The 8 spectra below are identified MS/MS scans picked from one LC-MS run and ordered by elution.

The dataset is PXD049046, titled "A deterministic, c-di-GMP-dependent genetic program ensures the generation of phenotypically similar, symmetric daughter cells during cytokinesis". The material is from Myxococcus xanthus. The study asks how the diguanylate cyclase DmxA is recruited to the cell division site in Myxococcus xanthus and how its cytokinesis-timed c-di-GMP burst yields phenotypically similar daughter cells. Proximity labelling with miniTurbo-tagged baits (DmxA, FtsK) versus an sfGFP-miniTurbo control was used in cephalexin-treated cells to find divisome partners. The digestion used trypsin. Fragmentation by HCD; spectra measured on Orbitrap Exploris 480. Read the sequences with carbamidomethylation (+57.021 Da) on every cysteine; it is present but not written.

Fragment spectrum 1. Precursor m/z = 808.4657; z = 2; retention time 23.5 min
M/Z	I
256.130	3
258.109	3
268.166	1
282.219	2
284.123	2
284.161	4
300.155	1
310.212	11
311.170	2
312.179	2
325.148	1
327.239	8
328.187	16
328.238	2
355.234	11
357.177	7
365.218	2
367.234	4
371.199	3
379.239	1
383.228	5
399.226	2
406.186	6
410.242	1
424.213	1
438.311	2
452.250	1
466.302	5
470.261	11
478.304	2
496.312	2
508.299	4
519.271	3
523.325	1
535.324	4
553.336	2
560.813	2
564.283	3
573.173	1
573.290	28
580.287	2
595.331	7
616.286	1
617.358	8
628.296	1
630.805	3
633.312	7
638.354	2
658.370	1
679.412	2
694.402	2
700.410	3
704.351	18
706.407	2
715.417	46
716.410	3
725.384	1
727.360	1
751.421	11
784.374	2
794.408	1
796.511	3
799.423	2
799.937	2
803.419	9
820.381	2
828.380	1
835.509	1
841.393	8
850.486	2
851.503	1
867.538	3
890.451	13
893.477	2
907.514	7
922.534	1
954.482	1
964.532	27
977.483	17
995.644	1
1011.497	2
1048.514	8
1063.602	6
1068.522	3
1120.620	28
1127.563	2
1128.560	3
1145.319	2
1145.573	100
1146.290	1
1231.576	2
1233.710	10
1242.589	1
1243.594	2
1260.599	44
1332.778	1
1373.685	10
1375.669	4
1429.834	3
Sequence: SVPVIGVGGVGVSPVHR, very high, 99%
Precursor error: -2.3 ppm; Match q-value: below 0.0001
Fragment ions: {"y2": 312.179, "y4": 508.299, "y5": 595.331, "y6": 694.402, "y7": 751.421, "y8": 850.486, "y9": 907.514, "y10": 964.532, "y11": 1063.602, "y12": 1120.620, "y12++": 560.813, "y13": 1233.710, "y13++": 617.358, "y14": 1332.778, "y15": 1429.834, "y15++": 715.417, "b3": 284.161, "b4": 383.228, "b5": 496.312, "b6": 553.336, "b11": 922.534, "y14-NH3++": 658.370, "y15-H2O++": 706.407, "b4-H2O": 365.218, "b5-H2O": 478.304, "b6-H2O": 535.324, "int PVI": 310.212, "int PVIG": 367.234, "int PVIGV": 466.302, "int PVIGVG": 523.325}
Another precursor seems to contribute: AAVIDPASSVANLCAR (2+), giving b4 355.234, y3 406.186, b5 470.261, y4 519.271, y5 633.312, b7 638.354, y6 704.351, b8 725.384, y7 803.419, y8 890.451, y9 977.483, y10 1048.514, y11 1145.573, y12 1260.599, y13 1373.685

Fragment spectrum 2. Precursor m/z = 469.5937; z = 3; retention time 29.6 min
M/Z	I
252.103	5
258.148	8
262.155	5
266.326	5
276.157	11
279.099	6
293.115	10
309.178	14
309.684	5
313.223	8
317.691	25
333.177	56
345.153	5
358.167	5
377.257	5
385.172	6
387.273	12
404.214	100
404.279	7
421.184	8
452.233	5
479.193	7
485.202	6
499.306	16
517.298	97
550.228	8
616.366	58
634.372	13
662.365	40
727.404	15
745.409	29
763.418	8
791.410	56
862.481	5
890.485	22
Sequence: KIAWYEVLAGEK, very high, 99%
Precursor error: -0.9 ppm; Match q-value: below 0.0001
Fragment ions: {"y2": 276.157, "y3": 333.177, "y4": 404.214, "y5": 517.298, "y6": 616.366, "y7": 745.409, "b3": 313.223, "b4": 499.306, "b5": 662.365, "b6": 791.410, "b7": 890.485, "y2-H2O": 258.148, "y7-H2O": 727.404, "a5": 634.372, "a6": 763.418, "a7": 862.481, "int YE": 293.115, "int WYE": 479.193, "int AWYE": 550.228}

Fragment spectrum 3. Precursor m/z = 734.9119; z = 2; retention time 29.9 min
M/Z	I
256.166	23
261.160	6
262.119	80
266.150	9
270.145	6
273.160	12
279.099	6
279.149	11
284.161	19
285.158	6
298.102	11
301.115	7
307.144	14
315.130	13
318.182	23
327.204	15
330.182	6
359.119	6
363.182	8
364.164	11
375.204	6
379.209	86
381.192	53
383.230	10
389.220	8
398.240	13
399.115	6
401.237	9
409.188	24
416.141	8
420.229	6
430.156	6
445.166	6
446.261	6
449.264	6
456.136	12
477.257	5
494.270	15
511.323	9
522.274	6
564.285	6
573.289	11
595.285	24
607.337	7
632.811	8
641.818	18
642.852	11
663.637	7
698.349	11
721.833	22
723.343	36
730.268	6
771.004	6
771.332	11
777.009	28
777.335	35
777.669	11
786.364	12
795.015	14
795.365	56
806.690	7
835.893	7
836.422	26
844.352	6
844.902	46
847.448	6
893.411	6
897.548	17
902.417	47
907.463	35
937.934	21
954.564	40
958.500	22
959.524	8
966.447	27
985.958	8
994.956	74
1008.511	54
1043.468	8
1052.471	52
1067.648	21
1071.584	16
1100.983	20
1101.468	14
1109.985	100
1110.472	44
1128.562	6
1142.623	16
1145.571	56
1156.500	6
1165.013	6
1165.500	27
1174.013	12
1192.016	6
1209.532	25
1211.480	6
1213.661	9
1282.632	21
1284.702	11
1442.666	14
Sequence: ALAAALLFHDEGLK, high, 90%
Precursor error: +0.5 ppm; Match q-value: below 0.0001
Fragment ions: {"y4": 446.261, "y6": 698.349, "y8": 958.500, "y9": 1071.584, "y10": 1142.623, "y11": 1213.661, "y11++": 607.337, "y12": 1284.702, "y12++": 642.852, "b3": 256.166, "b4": 327.204, "b5": 398.240, "b6": 511.323}
Another precursor seems to contribute: GFGFIAQDDGGADVFCHHTAIQTDGFR (4+), giving b3 262.119, y3 379.209, b4 409.188, b5 522.274, y5 595.285, y6 723.343, y7 836.422, y8 907.463, y9 1008.511, y10 1145.571, y11 1282.632, y12 1442.666

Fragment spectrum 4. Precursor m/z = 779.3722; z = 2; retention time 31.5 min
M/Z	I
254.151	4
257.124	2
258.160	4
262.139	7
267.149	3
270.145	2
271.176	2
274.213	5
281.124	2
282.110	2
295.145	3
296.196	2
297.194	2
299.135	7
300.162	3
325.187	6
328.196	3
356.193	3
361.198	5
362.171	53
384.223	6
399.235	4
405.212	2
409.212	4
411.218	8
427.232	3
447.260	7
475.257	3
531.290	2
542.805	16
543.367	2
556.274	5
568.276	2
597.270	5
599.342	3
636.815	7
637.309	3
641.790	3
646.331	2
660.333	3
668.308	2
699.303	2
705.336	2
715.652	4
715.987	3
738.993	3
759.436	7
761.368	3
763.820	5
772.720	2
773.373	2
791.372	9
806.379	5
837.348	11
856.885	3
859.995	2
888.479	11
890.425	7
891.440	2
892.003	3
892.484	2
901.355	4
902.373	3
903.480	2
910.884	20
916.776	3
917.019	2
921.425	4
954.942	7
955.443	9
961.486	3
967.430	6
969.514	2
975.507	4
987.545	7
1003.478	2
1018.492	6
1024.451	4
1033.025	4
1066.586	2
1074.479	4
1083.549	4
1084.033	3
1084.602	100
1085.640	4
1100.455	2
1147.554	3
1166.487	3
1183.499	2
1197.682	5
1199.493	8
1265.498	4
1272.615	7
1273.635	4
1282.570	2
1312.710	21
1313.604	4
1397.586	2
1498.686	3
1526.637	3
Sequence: (-17.03)-QWLEGAVMEEQVR, high, 90%
Precursor error: +0.3 ppm; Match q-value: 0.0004; Source protein: Non-ribosomal peptide synthetase/polyketide synthase (MXAN_3779, Q1D5W2); Organism: Myxococcus xanthus
Fragment ions: {"y4": 531.290, "y5": 660.333, "y6": 791.372, "y7": 890.425, "y8": 961.486, "y9": 1018.492, "y10": 1147.554, "b5": 597.270, "b6": 668.308, "y6-H2O": 773.373}
Another precursor seems to contribute: FVDLPVESELAIAR (2+), giving b3 362.171, b4 475.257, y5 543.367, y7 759.436, y8 888.479, y9 987.545, y10 1084.602, y11 1197.682, y12 1312.710

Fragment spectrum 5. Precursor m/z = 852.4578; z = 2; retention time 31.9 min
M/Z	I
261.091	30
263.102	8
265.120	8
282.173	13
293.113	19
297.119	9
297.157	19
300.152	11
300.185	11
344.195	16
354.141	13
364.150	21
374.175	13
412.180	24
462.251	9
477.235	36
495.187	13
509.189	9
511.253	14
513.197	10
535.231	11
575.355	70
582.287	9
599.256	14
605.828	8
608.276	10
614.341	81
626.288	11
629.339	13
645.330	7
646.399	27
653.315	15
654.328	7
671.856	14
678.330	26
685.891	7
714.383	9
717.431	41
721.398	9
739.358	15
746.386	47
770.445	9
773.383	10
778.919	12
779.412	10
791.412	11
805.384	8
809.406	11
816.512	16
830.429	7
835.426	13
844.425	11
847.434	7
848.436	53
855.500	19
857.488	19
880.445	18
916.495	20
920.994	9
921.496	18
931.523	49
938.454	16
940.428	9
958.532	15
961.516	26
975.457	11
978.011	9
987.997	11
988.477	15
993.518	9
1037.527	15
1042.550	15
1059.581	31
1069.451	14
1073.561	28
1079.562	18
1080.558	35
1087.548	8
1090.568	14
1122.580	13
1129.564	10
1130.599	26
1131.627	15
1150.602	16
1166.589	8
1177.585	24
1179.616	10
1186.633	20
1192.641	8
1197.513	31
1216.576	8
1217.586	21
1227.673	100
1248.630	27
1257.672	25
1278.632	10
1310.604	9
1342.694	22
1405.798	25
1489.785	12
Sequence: LTFDPAQDVAAPFIAK, high, 90%
Precursor error: +4.7 ppm; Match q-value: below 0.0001; Source protein: Phosphoribosylformylglycinamidine synthase (purL, Q1D9V4); Organism: Myxococcus xanthus
Fragment ions: {"y5": 575.355, "y6": 646.399, "y7": 717.431, "y8": 816.512, "y9": 931.523, "y10": 1059.581, "y12": 1227.673, "y12++": 614.341, "y13": 1342.694, "y13++": 671.856, "y14": 1489.785, "b4": 477.235, "b6": 645.330, "b7": 773.383, "b11": 1129.564, "y10-NH3": 1042.550, "y12-NH3++": 605.828, "b3-H2O": 344.195, "int PAQ": 297.157, "int TFD": 364.150, "int DPAQ": 412.180, "int PAQDV": 511.253, "int PAQDVA": 582.287}
Another precursor seems to contribute: GMLHNWSNEQIASELGLSEDTVK (3+), giving y6 678.330, y7 791.412, y8 848.436, y9 961.516, b9 1069.451, y10 1090.568, b10 1197.513, y12 1248.630, b11 1310.604

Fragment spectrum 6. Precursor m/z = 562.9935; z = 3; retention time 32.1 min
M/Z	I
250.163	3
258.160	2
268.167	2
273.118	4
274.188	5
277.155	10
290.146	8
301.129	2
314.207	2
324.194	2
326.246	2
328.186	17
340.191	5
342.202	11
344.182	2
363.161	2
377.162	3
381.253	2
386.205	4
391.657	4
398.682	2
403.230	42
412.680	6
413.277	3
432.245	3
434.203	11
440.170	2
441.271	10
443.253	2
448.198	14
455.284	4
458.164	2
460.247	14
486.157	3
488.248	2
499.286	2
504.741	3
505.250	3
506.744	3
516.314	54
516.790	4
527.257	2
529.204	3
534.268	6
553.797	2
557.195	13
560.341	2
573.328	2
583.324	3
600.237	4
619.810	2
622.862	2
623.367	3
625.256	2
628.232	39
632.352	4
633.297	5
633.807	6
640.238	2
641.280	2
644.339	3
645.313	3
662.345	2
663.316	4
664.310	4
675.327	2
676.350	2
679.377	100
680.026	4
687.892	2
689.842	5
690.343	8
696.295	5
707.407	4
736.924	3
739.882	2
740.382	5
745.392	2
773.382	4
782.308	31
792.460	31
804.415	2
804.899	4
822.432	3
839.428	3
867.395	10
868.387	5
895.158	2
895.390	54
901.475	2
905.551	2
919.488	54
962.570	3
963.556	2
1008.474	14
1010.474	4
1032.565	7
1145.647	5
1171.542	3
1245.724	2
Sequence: TIVEVLIPDFKGVEK, high, 90%
Precursor error: -1.0 ppm; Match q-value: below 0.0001; Source protein: Lipoyl synthase (lipA, Q1D4N0); Organism: Myxococcus xanthus
Fragment ions: {"y4": 432.245, "y5": 560.341, "y6": 707.407, "y7": 822.432, "y8": 919.488, "y8++": 460.247, "y9": 1032.565, "y9++": 516.790, "y10": 1145.647, "y10++": 573.328, "y11++": 622.862, "y13++": 736.924, "b3": 314.207, "b4": 443.253, "y7-H2O": 804.415, "y8-H2O": 901.475, "b9-H2O": 962.570, "y11++ iso1": 623.367}
Another precursor seems to contribute: GMCHAAPGIIYLLDR (3+), giving y2 290.146, y3 403.230, b4 486.157, y4 516.314, b5 557.195, b6 628.232, y5 679.377, b8 782.308, y6 792.460, b9 895.390, b10 1008.474, b11 1171.542

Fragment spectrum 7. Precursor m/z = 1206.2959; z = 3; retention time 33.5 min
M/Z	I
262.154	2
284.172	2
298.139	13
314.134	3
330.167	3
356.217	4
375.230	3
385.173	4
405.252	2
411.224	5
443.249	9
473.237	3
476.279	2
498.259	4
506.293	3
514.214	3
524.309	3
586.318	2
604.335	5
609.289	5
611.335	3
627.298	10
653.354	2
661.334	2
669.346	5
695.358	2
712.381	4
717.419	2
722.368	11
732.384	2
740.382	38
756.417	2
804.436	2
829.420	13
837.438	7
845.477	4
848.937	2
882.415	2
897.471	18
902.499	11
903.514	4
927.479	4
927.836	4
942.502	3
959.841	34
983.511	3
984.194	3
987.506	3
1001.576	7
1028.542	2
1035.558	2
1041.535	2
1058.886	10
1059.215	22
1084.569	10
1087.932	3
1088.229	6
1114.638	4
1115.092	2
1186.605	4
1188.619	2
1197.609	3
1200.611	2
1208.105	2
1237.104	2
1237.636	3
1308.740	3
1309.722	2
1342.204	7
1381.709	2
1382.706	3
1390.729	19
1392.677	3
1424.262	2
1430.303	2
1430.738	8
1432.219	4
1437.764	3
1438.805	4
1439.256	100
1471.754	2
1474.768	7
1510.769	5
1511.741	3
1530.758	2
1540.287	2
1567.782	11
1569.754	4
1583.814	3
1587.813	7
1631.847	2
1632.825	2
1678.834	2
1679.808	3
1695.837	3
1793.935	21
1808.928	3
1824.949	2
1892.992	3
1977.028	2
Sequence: LLESPEAPPPLTGSATYVPGMAEGHLVGGNLSVLSR, very high, 99%
Precursor error: +1.4 ppm; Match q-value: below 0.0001
Fragment ions: {"y2": 262.154, "y3": 375.230, "y8": 845.477, "y9": 902.499, "y10": 1001.576, "y11": 1114.638, "y13": 1308.740, "y14": 1437.764, "y17++": 848.937, "y18": 1793.935, "y18++": 897.471, "y19": 1892.992, "y20++": 1028.542, "y24++": 1186.605, "y27++": 1342.204, "y28++": 1390.729, "y29++": 1439.256, "y30++": 1474.768, "y32++": 1587.813, "y34++": 1695.837, "b3": 356.217, "b4": 443.249, "b6": 669.346, "b7": 740.382, "b8": 837.438, "y28-H2O++": 1381.709, "y29-NH3++": 1430.738, "y31-NH3++": 1530.758, "b7-H2O": 722.368, "prec-NH3+++": 1200.611, "int PEA": 298.139, "int ESP": 314.134, "int LES": 330.167, "int SPEA": 385.173, "int PPPL": 405.252}
Another precursor seems to contribute: ELTFLLQGPDQEVLPAYVDHK (2+), giving y2 284.172, b5 604.335, y5 661.334, b6 717.419, y7 829.420, y8 942.502, y14 1567.782, y16 1808.928

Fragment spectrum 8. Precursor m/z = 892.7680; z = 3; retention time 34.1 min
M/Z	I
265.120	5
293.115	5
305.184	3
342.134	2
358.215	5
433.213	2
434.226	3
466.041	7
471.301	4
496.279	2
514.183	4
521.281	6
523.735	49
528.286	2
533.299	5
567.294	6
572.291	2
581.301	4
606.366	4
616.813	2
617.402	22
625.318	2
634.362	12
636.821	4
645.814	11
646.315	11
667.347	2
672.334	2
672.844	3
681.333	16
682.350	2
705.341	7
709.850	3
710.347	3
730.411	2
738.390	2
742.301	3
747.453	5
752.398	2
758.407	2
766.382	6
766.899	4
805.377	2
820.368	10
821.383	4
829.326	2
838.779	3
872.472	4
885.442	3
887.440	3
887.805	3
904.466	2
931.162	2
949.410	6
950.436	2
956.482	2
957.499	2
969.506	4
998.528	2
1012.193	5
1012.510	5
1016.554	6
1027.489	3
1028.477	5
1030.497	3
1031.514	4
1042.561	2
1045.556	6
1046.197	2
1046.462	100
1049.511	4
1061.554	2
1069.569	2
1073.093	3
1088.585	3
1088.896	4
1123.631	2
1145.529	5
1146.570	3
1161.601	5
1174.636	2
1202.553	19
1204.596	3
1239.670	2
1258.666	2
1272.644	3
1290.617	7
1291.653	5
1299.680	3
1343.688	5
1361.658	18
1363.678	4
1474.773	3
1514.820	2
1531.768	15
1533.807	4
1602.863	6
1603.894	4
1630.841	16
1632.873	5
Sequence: EYLDELREIEAIGVPEDGDVESAK, very high, 99%
Precursor error: +0.3 ppm; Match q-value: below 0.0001
Fragment ions: {"y3": 305.184, "y4": 434.226, "y5": 533.299, "y7": 705.341, "y8": 820.368, "y9": 949.410, "y10": 1046.462, "y10++": 523.735, "y11": 1145.529, "y12": 1202.553, "b2": 293.115, "b9++": 581.301, "b10": 1290.617, "b10++": 645.814, "b11": 1361.658, "b11++": 681.333, "b13": 1531.768, "b13++": 766.382, "b14": 1630.841, "b8-H2O": 1030.497, "b9-H2O++": 572.291, "b10-H2O++": 636.821, "b11-H2O++": 672.334, "a2": 265.120, "b10++ iso1": 646.315}